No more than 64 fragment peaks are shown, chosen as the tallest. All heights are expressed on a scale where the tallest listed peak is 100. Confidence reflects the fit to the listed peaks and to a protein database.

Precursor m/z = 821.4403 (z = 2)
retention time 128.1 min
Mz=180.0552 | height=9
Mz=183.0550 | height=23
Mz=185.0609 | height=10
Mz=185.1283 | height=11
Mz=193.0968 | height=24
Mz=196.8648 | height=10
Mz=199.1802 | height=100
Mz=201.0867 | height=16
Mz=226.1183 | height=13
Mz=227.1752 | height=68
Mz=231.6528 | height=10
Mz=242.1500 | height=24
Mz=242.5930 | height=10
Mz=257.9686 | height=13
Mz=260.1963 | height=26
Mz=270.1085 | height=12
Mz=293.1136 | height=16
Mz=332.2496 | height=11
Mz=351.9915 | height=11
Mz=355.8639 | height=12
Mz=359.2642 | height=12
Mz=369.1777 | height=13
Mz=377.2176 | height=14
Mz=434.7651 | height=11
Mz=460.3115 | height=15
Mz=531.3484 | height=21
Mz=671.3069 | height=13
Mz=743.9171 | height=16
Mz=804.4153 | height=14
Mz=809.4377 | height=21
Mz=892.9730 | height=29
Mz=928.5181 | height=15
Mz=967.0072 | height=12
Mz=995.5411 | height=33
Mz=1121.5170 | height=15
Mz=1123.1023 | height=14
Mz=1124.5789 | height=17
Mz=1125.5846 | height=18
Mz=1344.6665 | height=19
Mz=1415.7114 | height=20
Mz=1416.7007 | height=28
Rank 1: ILAGYESVYDATVIK
Certainty: secure, 99%
Modifications: none; Formula: C76H120N16O24; Precursor error: -0.1 ppm; Intensity explained: 53%; Cleavages seen: 9 of 14; From protein: Glutamyl-tRNA(Gln) amidotransferase subunit A (gatA, Q8KFQ4); Residues: 92-106; Neutral mass: 1640.866 Da; Order taken from the database: G4-Y5, S7-V8, Y9-D10, I14-K15
Fragment ions: 260.20 = y2 | 359.26 = y3 | 460.31 = y4 | 531.35 = y5 | 809.44 = y7 | 995.54 = y9 | 1124.58 = y10 | 1344.67 = y12 | 1415.71 = y13 | 227.18 = b2 | 199.18 = a2 | 185.13 = internal-LA | 242.15 = internal-LAG | 293.11 = internal-YE | 1125.58 = y10 M+1

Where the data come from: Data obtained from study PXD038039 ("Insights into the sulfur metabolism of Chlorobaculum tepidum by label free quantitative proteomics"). The sample was prepared from Chlorobaculum tepidum TLS. Sample details: material: whole cell lysate; time: 40 hours post incubation. For digestion, trypsin was used. Spectra were acquired by HCD fragmentation.